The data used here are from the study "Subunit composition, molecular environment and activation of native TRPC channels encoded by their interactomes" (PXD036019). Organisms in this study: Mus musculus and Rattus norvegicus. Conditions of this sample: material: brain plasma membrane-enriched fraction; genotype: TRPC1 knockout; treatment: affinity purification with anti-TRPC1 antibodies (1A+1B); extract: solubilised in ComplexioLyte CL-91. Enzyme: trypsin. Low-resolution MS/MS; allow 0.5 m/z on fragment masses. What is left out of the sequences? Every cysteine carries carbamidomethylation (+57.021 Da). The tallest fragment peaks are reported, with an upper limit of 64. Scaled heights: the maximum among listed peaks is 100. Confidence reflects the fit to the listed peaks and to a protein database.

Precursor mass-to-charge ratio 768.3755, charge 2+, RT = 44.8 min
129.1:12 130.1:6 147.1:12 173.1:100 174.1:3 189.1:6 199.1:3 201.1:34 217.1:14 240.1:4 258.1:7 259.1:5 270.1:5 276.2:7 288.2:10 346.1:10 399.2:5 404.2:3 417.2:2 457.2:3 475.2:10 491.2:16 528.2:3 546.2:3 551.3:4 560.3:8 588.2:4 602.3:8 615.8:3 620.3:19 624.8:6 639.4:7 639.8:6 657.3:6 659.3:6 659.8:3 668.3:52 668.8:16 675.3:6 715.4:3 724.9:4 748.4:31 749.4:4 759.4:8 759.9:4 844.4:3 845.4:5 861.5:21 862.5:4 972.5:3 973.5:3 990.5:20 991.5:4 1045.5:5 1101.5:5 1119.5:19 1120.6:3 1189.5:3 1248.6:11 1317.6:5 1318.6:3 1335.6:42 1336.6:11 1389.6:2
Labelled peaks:
748.4 b7
861.5 b8
491.2 y4
217.1 b2
147.1 y1
129.1 y1-H2O
759.4 precursor-H2O^2
258.1 y2-H2O
276.2 y2
657.3 y6-H2O
189.1 a2
675.3 y6
1045.5 b10
749.4 b7+i
588.2 y5
862.5 b8+i
546.2 y10^2
199.1 b2-H2O
404.2 y3
417.2 a4
Best match: ESDLSDTLSPSKEK
Confidence: 0.98
Modified residues: none | Mass error: +0.1 ppm | Explained intensity: 26% | Precursor neutral mass: 1534.736 Da